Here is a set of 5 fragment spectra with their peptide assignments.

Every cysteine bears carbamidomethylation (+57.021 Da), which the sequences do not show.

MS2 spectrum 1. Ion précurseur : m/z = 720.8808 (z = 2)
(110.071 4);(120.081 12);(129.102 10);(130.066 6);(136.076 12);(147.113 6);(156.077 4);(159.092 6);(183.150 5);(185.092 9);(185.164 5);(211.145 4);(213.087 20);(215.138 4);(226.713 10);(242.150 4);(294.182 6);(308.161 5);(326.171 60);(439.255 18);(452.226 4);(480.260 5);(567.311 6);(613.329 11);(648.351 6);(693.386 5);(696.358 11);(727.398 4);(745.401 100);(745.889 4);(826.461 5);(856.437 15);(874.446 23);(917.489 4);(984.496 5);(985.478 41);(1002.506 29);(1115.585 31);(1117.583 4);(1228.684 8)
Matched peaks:
mz,ion
745.401,y6
326.171,b3
985.478,y8-NH3
1115.585,y9
1002.506,y8
874.446,y7
213.087,b2
439.255,b4
856.437,y7-H2O
120.081,immonium F
696.358,b6
129.102,y1-H2O
185.092,a2
1228.684,y10
567.311,b5
648.351,y5
159.092,immonium W
147.113,y1
294.182,y2
480.260,y3
984.496,y8-H2O
308.161,b3-H2O
183.150,internal PL-CO
211.145,internal PL
242.150,internal LQ
Suggested sequence: DPLLQEPPAWFK
Estimated confidence: high
Modifications: none
Calculated monoisotopic mass: 1439.7449 Da
Backbone bonds with an ion: 9 of 11
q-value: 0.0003

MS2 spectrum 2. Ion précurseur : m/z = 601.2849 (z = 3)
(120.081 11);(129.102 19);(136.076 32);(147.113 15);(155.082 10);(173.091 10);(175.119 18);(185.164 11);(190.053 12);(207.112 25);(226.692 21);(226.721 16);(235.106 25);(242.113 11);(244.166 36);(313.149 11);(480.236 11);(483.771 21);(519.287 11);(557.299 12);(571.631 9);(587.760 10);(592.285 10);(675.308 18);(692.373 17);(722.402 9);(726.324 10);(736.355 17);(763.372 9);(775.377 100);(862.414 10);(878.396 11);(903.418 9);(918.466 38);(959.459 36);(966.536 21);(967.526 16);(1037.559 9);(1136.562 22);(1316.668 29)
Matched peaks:
mz,ion
775.377,y6
959.459,y8
175.119,y1
736.355,y14²⁺
480.236,y8²⁺
242.113,b3-H2O
313.149,b4-H2O
862.414,y7
Suggested sequence: ASTAPGAEASPSPCITER
Estimated confidence: fairly high
Modifications: only the fixed ones
Calculated monoisotopic mass: 1800.8312 Da
Backbone bonds with an ion: 5 of 17
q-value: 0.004

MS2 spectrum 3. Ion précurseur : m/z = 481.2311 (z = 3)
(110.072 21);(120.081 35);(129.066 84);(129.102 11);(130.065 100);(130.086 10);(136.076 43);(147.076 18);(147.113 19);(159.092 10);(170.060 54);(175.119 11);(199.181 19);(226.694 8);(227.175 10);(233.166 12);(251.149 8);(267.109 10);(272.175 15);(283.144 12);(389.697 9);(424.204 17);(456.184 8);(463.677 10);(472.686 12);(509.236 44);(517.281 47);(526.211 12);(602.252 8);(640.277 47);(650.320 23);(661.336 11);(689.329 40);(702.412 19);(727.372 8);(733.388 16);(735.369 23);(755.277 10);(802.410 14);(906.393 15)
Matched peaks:
mz,ion
640.277,b5
517.281,y4
509.236,b4
689.329,y6
110.072,immonium H
147.113,y1
802.410,y7
129.102,y1-H2O
267.109,b2
130.086,y1-NH3
Suggested sequence: HEELMLGDPCLK
Estimated confidence: high
Modifications: only the fixed ones
Calculated monoisotopic mass: 1440.6741 Da
Backbone bonds with an ion: 6 of 11
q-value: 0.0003

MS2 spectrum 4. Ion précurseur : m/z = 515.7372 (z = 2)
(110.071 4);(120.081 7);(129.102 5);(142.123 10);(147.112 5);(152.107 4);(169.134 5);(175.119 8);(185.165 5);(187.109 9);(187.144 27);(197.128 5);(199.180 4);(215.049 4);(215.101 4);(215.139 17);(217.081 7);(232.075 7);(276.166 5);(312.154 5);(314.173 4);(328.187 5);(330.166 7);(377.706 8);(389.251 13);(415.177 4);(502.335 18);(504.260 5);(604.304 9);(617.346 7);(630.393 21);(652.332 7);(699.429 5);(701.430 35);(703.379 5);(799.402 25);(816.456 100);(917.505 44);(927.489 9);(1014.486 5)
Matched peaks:
mz,ion
799.402,y6
120.081,immonium F
652.332,y5
232.075,b2
129.102,y1-H2O
147.112,y1
Suggested sequence: ACFYNLDK
Estimated confidence: fairly high
Modifications: only the fixed ones
Calculated monoisotopic mass: 1029.4590 Da
Backbone bonds with an ion: 3 of 7
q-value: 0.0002

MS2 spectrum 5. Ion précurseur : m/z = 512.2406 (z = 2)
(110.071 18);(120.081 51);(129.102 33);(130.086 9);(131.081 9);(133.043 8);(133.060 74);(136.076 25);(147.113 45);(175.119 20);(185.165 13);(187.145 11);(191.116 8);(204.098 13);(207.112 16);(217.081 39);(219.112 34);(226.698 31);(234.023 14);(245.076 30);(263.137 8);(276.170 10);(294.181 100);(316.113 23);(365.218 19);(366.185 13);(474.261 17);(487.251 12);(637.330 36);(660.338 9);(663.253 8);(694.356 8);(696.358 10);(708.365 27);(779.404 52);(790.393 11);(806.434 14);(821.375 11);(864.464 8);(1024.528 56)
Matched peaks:
mz,ion
779.404,y7
217.081,a2
637.330,y5
245.076,b2
708.365,y6
136.076,immonium Y
316.113,b3
175.119,y1
474.261,y4
Suggested sequence: DEAAYGELR
Estimated confidence: fairly high
Modifications: none
Calculated monoisotopic mass: 1022.4669 Da
Backbone bonds with an ion: 5 of 8
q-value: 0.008

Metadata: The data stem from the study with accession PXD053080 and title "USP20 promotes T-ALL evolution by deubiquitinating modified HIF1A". Sample species: Homo sapiens. Digestion: trypsin. Spectrometer: Orbitrap Exploris 480. Fragments with a clear isotope pattern were recalculated as singly charged ions.